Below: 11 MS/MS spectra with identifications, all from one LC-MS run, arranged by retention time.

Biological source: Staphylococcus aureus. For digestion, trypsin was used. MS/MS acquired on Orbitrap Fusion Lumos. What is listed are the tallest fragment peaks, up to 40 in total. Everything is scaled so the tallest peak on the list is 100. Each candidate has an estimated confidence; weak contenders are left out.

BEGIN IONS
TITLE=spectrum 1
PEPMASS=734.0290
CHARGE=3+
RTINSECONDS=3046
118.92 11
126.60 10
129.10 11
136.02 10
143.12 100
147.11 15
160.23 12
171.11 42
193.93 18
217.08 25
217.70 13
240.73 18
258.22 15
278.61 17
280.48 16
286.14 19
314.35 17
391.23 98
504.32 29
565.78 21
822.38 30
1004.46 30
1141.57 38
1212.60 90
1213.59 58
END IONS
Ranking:
- GLDTQM(ox)VQVAENEQHLPFK, probability 0.90
Calculated monoisotopic mass: 2199.0630 Da
Precursor mass error: +1.0 ppm
Share of listed intensity explained: 61%
Cleavages seen: 7 of 18
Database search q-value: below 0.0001
Labelled peaks:
y1+ 147.11
y3+ 391.23
y4+ 504.32
y9+ 1141.57
y10+ 1212.60
b2+ 171.11
b3+ 286.14
y1-H2O+ 129.10
a2+ 143.12
internal DT 217.08

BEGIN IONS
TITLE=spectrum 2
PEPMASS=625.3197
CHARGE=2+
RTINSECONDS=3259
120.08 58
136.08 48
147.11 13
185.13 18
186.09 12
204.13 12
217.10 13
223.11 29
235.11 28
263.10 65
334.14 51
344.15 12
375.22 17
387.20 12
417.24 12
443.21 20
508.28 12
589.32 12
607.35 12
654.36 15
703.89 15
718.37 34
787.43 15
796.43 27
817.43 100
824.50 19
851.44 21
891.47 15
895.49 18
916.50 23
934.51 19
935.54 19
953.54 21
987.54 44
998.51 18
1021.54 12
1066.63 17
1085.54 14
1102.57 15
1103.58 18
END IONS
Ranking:
- FDAVVEDVVEK, probability 0.99
Calculated monoisotopic mass: 1248.6238 Da
Precursor mass error: +0.9 ppm
Share of listed intensity explained: 55%
Cleavages seen: 8 of 10
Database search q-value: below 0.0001
From protein: Protein translocase subunit SecA 1 (secA1, Q99VM2)
Species: Staphylococcus aureus
Labelled peaks:
y1+ 147.11
y3+ 375.22
y5+ 589.32
y6+ 718.37
y7+ 817.43
y8+ 916.50
y9+ 987.54
y10+ 1102.57
b2+ 263.10
b3+ 334.14
y10-NH3+ 1085.54
a2+ 235.11
internal VED 344.15
internal VVED 443.21
imm F 120.08
y10+ 13C 1103.58

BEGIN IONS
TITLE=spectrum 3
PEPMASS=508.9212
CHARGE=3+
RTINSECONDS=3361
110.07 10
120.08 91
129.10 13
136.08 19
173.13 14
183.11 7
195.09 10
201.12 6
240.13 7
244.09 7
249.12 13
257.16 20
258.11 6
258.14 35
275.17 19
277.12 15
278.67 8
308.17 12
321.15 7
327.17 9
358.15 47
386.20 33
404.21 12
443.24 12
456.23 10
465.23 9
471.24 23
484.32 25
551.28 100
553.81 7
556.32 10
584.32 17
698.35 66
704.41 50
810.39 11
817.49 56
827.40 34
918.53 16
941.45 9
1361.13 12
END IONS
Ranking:
- YGHILNEFFEQK, probability 0.99
Calculated monoisotopic mass: 1523.7409 Da
Precursor mass error: +0.6 ppm
Share of listed intensity explained: 63%
Cleavages seen: 7 of 11
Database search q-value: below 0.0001
Labelled peaks:
y2+ 275.17
y3+ 404.21
y4+ 551.28
b3+ 358.15
b4+ 471.24
b5+ 584.32
b7+ 827.40
y1-H2O+ 129.10
y2-H2O+ 257.16
y2-NH3+ 258.14
y3-H2O+ 386.20
b7-NH3+ 810.39
a4+ 443.24
a5+ 556.32
internal GH 195.09
internal NE 244.09
internal EF-CO 249.12
internal EF 277.12
internal GHI 308.17
imm H 110.07
imm F 120.08
imm Y 136.08

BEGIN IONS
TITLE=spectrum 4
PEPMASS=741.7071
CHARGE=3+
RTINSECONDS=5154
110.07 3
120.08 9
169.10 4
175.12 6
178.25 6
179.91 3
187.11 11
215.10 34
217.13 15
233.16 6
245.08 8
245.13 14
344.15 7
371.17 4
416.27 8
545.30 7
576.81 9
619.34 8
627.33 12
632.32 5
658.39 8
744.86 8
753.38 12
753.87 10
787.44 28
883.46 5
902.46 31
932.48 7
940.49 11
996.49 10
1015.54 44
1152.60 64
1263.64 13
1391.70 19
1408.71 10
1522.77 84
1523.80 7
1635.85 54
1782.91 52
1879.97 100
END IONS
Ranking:
- VDEPFINQQHLDELEQLR, probability 0.99
Calculated monoisotopic mass: 2222.0968 Da
Precursor mass error: +1.2 ppm
Share of listed intensity explained: 92%
Cleavages seen: 14 of 17
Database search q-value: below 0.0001
Labelled peaks:
y1+ 175.12
y3+ 416.27
y4+ 545.30
y5+ 658.39
y6+ 787.44
y7+ 902.46
y8+ 1015.54
y9+ 1152.60
y9++ 576.81
y11+ 1408.71
y12+ 1522.77
y13+ 1635.85
y14+ 1782.91
y15+ 1879.97
y15++ 940.49
y15+++ 627.33
b2+ 215.10
b3+ 344.15
y10-NH3+ 1263.64
y10-NH3++ 632.32
y11-NH3+ 1391.70
y12-NH3++ 753.38
y16-NH3++ 996.49
a2+ 187.11
internal PF-CO 217.13
internal DE 245.08
internal PF 245.13
internal NQQ 371.17
imm H 110.07
imm F 120.08

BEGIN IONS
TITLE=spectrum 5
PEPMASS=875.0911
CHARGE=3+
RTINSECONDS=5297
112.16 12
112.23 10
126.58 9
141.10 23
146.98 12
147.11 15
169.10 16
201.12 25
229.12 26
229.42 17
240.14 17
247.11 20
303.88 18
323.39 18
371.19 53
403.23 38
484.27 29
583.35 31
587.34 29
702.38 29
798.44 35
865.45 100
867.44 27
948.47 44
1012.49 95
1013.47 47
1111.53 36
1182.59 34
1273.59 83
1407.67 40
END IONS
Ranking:
- VGVDVISQSEGSDPAAVM(ox)YDAINAAK, probability 0.90
Calculated monoisotopic mass: 2622.2483 Da
Precursor mass error: +1.2 ppm
Share of listed intensity explained: 67%
Cleavages seen: 12 of 25
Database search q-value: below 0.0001
Labelled peaks:
y1+ 147.11
y4+ 403.23
y6+ 587.34
y7+ 702.38
y8+ 865.45
y9+ 1012.49
y10+ 1111.53
y11+ 1182.59
b4+ 371.19
b6+ 583.35
b8+ 798.44
b13+ 1273.59
y2-NH3+ 201.12
internal PA-CO 141.10
internal PA 169.10
internal PAA 240.14

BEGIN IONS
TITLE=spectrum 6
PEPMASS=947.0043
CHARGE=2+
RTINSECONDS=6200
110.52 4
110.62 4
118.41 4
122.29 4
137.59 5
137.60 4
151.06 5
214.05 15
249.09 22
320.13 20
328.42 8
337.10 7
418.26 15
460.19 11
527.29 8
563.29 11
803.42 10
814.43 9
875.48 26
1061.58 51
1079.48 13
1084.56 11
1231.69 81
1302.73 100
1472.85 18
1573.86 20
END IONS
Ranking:
- TM(ox)ATGIAGLSVAADSLSAIK, probability 0.90
Calculated monoisotopic mass: 1891.9925 Da
Precursor mass error: +0.8 ppm
Share of listed intensity explained: 75%
Cleavages seen: 8 of 19
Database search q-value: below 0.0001
From protein: Formate acetyltransferase (pflB, Q99WZ7)
Species: Staphylococcus aureus
Labelled peaks:
y4+ 418.26
y9+ 875.48
y11+ 1061.58
y13+ 1231.69
y14+ 1302.73
y16+ 1472.85
y17+ 1573.86
b2+ 249.09
b3+ 320.13
b5-H2O+ 460.19

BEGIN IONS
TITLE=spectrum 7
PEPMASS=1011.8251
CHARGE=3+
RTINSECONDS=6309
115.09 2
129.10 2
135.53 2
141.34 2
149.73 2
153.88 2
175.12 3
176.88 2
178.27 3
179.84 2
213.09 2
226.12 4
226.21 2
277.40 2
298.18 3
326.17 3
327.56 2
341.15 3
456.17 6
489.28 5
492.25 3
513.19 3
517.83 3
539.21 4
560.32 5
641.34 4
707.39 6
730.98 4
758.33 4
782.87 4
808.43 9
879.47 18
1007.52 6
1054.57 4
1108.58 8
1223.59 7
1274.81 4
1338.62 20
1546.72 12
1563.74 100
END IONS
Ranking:
- ETLPSIIEGTNESVPQDDTQATFASNIR, probability 0.90
Calculated monoisotopic mass: 3032.4575 Da
Precursor mass error: -1.3 ppm
Share of listed intensity explained: 80%
Cleavages seen: 12 of 27
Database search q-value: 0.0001
From protein: Methionyl-tRNA formyltransferase (fmt, P64136)
Species: Staphylococcus aureus
Labelled peaks:
y1+ 175.12
y4+ 489.28
y5+ 560.32
y6+ 707.39
y7+ 808.43
y8+ 879.47
y9+ 1007.52
y10+ 1108.58
y11+ 1223.59
y12+ 1338.62
y14+ 1563.74
b6+ 641.34
y14-NH3+ 1546.72
b2-H2O+ 213.09
b3-H2O+ 326.17
internal PQ 226.12
internal LPS 298.18
internal PQD 341.15
internal PQDD 456.17

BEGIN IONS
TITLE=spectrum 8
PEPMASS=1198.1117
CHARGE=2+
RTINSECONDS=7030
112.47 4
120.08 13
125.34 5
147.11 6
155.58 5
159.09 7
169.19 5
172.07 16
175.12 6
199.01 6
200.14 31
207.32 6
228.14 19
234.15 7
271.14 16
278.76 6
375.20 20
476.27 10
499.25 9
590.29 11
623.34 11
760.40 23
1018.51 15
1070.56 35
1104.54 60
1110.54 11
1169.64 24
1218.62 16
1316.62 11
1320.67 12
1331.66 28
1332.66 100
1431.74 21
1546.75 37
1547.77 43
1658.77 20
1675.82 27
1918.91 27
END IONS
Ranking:
- GNVVEITNEGNVVGYNIFEISK, probability 0.90
Calculated monoisotopic mass: 2394.2067 Da
Precursor mass error: +0.9 ppm
Share of listed intensity explained: 20%
Cleavages seen: 9 of 21
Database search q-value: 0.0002
Labelled peaks:
y1+ 147.11
y2+ 234.15
y4+ 476.27
y5+ 623.34
y9+ 1070.56
y10+ 1169.64
b2+ 172.07
b3+ 271.14
b5+ 499.25
imm F 120.08
Likely also present: NLFTGWEDVNLSEQGINEATR (2+, m/z 1197.07): y1+ 175.12, b2+ 228.14, b3+ 375.20, y5+ 590.29, y7+ 760.40, y10+ 1104.54, y12+ 1331.66

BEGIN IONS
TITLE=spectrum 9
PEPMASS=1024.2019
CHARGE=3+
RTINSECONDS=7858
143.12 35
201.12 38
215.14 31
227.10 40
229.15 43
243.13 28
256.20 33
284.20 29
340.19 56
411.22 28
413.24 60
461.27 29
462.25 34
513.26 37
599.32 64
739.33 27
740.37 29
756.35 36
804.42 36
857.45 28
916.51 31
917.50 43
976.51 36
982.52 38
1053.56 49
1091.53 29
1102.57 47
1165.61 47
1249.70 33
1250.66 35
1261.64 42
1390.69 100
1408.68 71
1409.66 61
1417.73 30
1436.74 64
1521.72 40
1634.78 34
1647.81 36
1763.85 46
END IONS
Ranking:
- AVENVNEIIAPEIIEGEFSVLDQVSIDK, probability 0.90
Calculated monoisotopic mass: 3069.5758 Da
Precursor mass error: +2.6 ppm
Share of listed intensity explained: 38%
Cleavages seen: 9 of 27
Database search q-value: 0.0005
Labelled peaks:
y4+ 462.25
y7+ 804.42
y8+ 917.50
y11+ 1250.66
y13+ 1436.74
b5+ 513.26
b7+ 756.35
b9+ 982.52
b10+ 1053.56
b7-NH3+ 739.33
b12-H2O+ 1261.64
a2+ 143.12
internal PEI 340.19
internal IAPE 411.22
internal IIEG 413.24

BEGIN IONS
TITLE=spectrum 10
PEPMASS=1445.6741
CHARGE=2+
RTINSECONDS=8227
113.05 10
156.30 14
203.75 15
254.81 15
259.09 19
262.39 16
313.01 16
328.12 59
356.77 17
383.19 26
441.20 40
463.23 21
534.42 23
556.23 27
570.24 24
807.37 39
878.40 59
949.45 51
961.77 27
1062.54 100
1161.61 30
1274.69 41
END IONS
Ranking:
- EEAVDPDDIEM(ox)LQDLVLAATNEAMNK, probability 0.90
Calculated monoisotopic mass: 2889.3260 Da
Precursor mass error: +2.7 ppm
Share of listed intensity explained: 74%
Cleavages seen: 8 of 25
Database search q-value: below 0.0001
From protein: Nucleoid-associated protein SAV0479 (SAV0479, P67262)
Species: Staphylococcus aureus
Labelled peaks:
y4+ 463.23
y7+ 807.37
y8+ 878.40
y9+ 949.45
y10+ 1062.54
y11+ 1161.61
y12+ 1274.69
b2+ 259.09
internal DPD 328.12
internal AVDP 383.19
internal PDDI 441.20
internal PDDIE 570.24

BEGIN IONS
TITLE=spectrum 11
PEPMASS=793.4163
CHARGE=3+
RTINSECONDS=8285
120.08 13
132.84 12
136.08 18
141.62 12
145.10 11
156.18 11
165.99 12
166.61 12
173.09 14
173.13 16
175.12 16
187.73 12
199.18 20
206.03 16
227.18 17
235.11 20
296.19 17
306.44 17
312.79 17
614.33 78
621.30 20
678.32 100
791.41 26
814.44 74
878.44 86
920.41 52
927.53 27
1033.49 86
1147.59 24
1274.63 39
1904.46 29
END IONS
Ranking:
- VSGEM(ox)LESALIAGLISIGAEVM(ox)R, probability 0.90
Calculated monoisotopic mass: 2377.2233 Da
Precursor mass error: +1.6 ppm
Share of listed intensity explained: 69%
Cleavages seen: 8 of 22
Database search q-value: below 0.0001
From protein: Phosphoglucosamine mutase (glmM, P65704)
Species: Staphylococcus aureus
Labelled peaks:
y1+ 175.12
y5+ 621.30
y6+ 678.32
y7+ 791.41
y8+ 878.44
b9+ 920.41
b10+ 1033.49
b13+ 1274.63
y6-CH4SO+ 614.33
y8-CH4SO+ 814.44
y9-CH4SO+ 927.53
internal LI-CO 199.18
internal LI 227.18